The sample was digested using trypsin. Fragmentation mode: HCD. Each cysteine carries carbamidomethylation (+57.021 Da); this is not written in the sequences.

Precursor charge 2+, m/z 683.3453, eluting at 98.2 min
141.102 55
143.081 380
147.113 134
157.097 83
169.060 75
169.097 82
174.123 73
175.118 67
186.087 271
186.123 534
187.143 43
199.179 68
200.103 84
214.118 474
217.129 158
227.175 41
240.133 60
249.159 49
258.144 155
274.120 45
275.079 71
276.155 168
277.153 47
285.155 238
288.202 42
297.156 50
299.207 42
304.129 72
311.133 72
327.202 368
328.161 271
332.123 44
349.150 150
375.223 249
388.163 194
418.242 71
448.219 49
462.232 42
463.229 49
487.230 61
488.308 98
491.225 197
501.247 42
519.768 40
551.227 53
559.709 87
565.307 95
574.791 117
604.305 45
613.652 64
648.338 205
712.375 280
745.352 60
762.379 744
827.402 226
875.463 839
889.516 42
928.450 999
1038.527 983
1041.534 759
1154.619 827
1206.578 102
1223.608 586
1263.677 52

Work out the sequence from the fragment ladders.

The 2+ precursor ion, m/z 683.3453, has neutral mass 1364.676 Da.

For the y series, read from the C-terminus and start from water plus a proton (19.018):
y1 147.113: +128.095 = K
y2 276.155: +129.042 = E
y3 375.223: +99.068 = V
y4 488.308: +113.085 = L/I
y5 648.338: +160.030 = C(+57.02)
y6 762.379: +114.041 = N
y7 875.463: +113.084 = L/I
y8 1038.527: +163.064 = Y
y10 1223.608: +185.081 = possibly A + N, or G + Q (order not shown)
Whole peptide (MH+) minus the last y ion: 142.08 = a mass that would fit A + A

We read the b series from the N-terminus, starting from a proton (1.007):
b 143.081: +142.074 = a mass that would fit A + A
b 200.103: +57.022 = G
b 328.161: +128.058 = Q
b 491.225: +163.064 = Y
b 604.305: +113.080 = L/I

Combined: {142.074}GQYLNCLVEK. These steps give only the mass of each gap. Read L as L or I.

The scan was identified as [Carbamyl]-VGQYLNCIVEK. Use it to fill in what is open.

142.074: [Carbamyl]-V, 142.074 by calculation
Whole peptide: calculated 1364.676 Da, measured 1364.676.

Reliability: almost certain
Ion assignments:
143.081 b1
147.113 y1
186.087 int GQ
200.103 b2
249.159 int YL-CO
258.144 y2-H2O
274.120 int CI
275.079 int NC
276.155 y2
277.153 int YL
311.133 b3-NH3
328.161 b3
349.150 int GQY
375.223 y3
388.163 int LNC
462.232 int GQYL
463.229 a4
487.230 int NCIV
488.308 y4
491.225 b4
501.247 int LNCI
519.768 y8²⁺
551.227 int YLNC
574.791 y9-H2O²⁺
604.305 b5
648.338 y5
745.352 y6-NH3
762.379 y6
875.463 y7
1038.527 y8
1206.578 y10-NH3
1223.608 y10